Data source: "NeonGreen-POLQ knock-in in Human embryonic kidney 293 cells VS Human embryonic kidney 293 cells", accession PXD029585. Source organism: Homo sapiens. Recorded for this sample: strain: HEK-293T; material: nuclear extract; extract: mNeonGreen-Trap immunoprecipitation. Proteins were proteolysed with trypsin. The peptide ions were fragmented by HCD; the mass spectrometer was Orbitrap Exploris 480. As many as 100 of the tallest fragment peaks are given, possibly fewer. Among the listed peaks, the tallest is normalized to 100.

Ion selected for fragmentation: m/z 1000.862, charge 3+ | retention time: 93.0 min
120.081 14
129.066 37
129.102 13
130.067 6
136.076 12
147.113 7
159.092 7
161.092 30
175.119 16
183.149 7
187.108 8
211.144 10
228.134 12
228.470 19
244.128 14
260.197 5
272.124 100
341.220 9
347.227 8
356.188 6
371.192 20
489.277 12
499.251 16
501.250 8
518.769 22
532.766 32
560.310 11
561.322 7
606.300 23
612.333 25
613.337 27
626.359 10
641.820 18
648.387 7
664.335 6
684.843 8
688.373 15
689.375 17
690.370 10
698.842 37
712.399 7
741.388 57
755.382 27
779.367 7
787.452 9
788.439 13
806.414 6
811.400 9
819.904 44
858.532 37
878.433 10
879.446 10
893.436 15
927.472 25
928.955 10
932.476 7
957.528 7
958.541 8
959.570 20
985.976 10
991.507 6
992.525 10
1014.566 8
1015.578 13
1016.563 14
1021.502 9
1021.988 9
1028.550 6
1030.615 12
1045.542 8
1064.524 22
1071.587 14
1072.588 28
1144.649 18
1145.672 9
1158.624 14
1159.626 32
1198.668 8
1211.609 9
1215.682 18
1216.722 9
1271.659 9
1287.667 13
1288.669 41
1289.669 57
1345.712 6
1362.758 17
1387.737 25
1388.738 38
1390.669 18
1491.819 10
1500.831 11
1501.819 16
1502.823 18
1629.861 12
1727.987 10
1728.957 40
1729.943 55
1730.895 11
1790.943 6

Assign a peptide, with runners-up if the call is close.
DRQILDWHFANLEFANATPLSTLSLK
Probability: 99%
Other candidates: -

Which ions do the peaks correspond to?
120.081 is F immonium, 129.102 is y1-H2O, 147.113 is y1, 159.092 is W immonium, 260.197 is y2, 347.227 is y3, 371.192 is b6²⁺, 532.766 is b8²⁺, 606.300 is b9²⁺, 626.359 is b5, 641.820 is b10²⁺, 648.387 is y6, 698.842 is b11²⁺, 741.388 is b6, 755.382 is b12²⁺, 811.400 is b13-NH3²⁺, 819.904 is b13²⁺, 858.532 is y8, 893.436 is b14²⁺, 927.472 is b7, 928.955 is b15²⁺, 959.570 is y9, 985.976 is b16²⁺, 1021.502 is b17²⁺, 1028.550 is y19-H2O²⁺, 1030.615 is y10, 1064.524 is b8, 1144.649 is y11, 1198.668 is y12-NH3, 1211.609 is b9, 1215.682 is y12, 1345.712 is y13-NH3, 1362.758 is y13, 1491.819 is y14

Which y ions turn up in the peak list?
y1, y2, y3, y6, y8, y9, y10, y11, y12, y13 and y14.

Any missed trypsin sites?
Cleavage did not occur after R2; the total is 1.

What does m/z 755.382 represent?
At m/z 755.382 the ion is b12²⁺, which denotes the first 12 residues (DRQILDWHFANL), charge 2+.